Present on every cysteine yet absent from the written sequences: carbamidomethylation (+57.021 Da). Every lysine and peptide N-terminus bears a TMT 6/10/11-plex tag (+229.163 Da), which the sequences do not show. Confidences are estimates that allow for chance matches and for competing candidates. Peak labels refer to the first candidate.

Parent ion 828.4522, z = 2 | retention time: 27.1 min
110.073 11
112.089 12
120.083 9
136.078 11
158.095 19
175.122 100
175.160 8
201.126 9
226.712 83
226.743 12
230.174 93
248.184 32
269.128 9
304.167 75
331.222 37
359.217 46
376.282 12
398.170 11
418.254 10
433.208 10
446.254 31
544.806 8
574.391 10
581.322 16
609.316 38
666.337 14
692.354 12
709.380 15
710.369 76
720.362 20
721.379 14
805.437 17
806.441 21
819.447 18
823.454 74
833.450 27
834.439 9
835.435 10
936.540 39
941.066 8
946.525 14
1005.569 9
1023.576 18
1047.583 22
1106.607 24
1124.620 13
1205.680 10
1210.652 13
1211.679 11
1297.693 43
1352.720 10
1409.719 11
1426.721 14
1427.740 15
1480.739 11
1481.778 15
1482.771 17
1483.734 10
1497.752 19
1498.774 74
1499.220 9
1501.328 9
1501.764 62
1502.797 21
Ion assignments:
  175.122 y1 +R
  304.167 y2 +E
  433.208 y3 +E
  720.362 y6 +STV
  833.450 y7 +L
  946.525 y8 +I
  1047.583 y9 +T
  1210.652 y10 +Y
  1297.693 y11 +S
  359.217 b1 +E
  446.254 b2 +S
  609.316 b3 +Y
  710.369 b4 +T
  823.454 b5 +I
  936.540 b6 +L
  1023.576 b7 +S
  1124.620 b8 +T
  1352.720 b10 +VE
  1481.778 b11 +E
  158.095 y1-NH3
  692.354 b4-H2O
  805.437 b5-H2O
  1005.569 b7-H2O
  1106.607 b8-H2O
  1205.680 b9-H2O
  331.222 a1
  418.254 a2
  581.322 a3
  819.447 precursor-H2O^2
  201.126 int(LS)
  112.089 R-NH3 immonium
  136.078 Y immonium
  230.174 cleaved tag
  834.439 y7 isotope
  1482.771 b11 isotope
Putative IDs:
- ESYTILSTVEER (0.99)
Modified residues: only the fixed ones; Share of listed intensity explained: 64%; Cleavages seen: 11 of 11; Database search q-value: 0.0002; Order taken from the database: none

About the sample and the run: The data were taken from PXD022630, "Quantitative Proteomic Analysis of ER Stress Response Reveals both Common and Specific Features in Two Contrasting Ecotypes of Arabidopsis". The sample was taken from Arabidopsis thaliana. Sample conditions: material: whole seedlings. Protein digestion was performed with trypsin. Spectra were recorded on Q Exactive using HCD fragmentation.